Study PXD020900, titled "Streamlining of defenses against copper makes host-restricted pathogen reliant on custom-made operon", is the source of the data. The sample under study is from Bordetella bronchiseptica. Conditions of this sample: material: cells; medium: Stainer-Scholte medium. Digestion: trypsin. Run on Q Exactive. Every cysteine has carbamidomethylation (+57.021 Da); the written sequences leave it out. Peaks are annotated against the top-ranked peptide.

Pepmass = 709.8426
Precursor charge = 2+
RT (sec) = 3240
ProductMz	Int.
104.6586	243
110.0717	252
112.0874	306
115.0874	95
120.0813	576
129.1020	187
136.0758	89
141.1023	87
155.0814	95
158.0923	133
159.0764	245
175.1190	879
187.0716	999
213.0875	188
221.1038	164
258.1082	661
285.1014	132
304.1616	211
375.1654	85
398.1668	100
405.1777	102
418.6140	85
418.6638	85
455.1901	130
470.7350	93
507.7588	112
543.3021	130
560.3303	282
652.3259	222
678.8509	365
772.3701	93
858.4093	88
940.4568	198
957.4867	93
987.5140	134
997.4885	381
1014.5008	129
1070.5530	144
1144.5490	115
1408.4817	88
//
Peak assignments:
175.1190 → y1 +R
560.3303 → y4 +QTR
957.4867 → y8
1014.5008 → y9 +G
507.7588 → y9²⁺
652.3259 → y12²⁺ +AAF
187.0716 → b2 +DA
258.1082 → b3 +A
405.1777 → b4 +F
158.0923 → y1-NH3
543.3021 → y4-NH3
772.3701 → y6-NH3
940.4568 → y8-NH3
470.7350 → y8-NH3²⁺
997.4885 → y9-NH3
1144.5490 → y10-NH3
159.0764 → a2
155.0814 → int GP
398.1668 → int PAND
112.0874 → R-NH3 immonium
120.0813 → F immonium
Proposed peptides:
#1 DAAFGPANDQTRR, 0.99
Modified residues: none | Formula: C58H91N21O21 | Precursor error: +0.6 ppm | Share of listed intensity explained: 68% | Bonds covered: 7 of 12 | From protein: Glyoxalase-like domain protein (L490_0933, A0ABR4RG90) | Residues: 134-146 | Organism: Bordetella bronchiseptica | Order taken from the database: P6-D9, Q10-R12